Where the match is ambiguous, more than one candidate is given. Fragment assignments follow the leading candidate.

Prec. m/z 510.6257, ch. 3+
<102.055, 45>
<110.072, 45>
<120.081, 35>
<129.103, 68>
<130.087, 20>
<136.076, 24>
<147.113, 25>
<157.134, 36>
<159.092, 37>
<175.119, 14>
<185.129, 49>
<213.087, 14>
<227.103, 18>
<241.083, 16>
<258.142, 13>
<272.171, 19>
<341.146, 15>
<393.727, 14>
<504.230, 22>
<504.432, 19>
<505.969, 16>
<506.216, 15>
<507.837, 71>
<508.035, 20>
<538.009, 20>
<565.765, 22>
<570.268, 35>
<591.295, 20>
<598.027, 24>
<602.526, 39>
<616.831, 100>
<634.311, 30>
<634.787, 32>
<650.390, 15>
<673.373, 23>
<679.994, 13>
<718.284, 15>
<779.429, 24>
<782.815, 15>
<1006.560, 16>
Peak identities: y1 +K = 147.113, y5 = 650.390, y6 +E = 779.429, y8 +NI = 1006.560, y10++ +PE = 616.831, y11++ +L = 673.373, b2 +IA = 185.129, y1-H2O = 129.103, y1-NH3 = 130.087, a2 = 157.134, internal-PEN = 341.146, imm E = 102.055, imm F = 120.081
Candidate peptides:
1) IALPENIEFDKIK (99%)
Theoretical neutral mass: 1528.8501 Da
Mass error: +3.4 ppm
Explained intensity: 42%
Cleavages seen: 6 of 12
Precursor neutral mass: 1528.855 Da
Order not fixed by the main ion series: I1-A2, P4-E5, N6-I7, F9-I12

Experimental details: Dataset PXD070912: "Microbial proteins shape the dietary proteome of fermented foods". Conditions of this sample: material: tempeh; extract: SDS lysate, S-Trap tryptic peptides. Peptides were produced with trypsin as the protease. The spectra come from Orbitrap Exploris 480, and fragmentation was by HCD.